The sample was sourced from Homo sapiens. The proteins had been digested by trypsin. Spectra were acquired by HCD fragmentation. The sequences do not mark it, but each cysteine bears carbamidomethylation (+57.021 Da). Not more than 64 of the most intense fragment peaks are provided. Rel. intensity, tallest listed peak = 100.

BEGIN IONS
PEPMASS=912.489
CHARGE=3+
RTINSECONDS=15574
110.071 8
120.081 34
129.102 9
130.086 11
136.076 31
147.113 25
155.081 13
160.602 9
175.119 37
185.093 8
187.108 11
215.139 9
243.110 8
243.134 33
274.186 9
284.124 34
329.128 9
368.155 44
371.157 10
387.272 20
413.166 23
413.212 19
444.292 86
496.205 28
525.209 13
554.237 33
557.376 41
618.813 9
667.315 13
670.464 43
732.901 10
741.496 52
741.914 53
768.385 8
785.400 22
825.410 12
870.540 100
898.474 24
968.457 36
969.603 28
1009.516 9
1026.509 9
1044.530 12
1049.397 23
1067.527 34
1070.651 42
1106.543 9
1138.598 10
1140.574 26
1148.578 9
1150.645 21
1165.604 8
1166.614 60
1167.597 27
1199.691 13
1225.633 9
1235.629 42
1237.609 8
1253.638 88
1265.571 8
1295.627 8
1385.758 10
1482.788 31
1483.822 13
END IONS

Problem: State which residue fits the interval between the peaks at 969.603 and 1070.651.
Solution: The spacing of 101.048 matches threonine (T), whose residue mass is 101.048.

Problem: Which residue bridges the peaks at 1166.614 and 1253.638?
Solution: Difference 87.024, in line with serine (S) (residue mass 87.032).

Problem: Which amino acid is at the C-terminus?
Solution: R = arginine.

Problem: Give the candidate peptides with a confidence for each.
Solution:
1. ELVPREEDVVSPGEETVEALLGLVR 0.99

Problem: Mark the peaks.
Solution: 155.081 = internal PG; 175.119 = y(1); 185.093 = internal SP; 187.108 = internal VS; 215.139 = a(2); 243.134 = b(2); 274.186 = y(2); 284.124 = internal PGE; 371.157 = internal SPGE; 387.272 = y(3); 413.166 = internal PGEE; 444.292 = y(4); 557.376 = y(5); 618.813 = b(11)-NH3++; 670.464 = y(6); 732.901 = y(14)-H2O++; 741.496 = y(7); 741.914 = y(14)++; 870.540 = y(8); 968.457 = b(8); 969.603 = y(9); 1067.527 = b(9); 1070.651 = y(10); 1140.574 = y(21)-NH3++; 1148.578 = b(10)-H2O; 1166.614 = b(10); 1199.691 = y(11); 1225.633 = a(11); 1235.629 = b(11)-H2O; 1253.638 = b(11); 1385.758 = y(13); 1482.788 = y(14)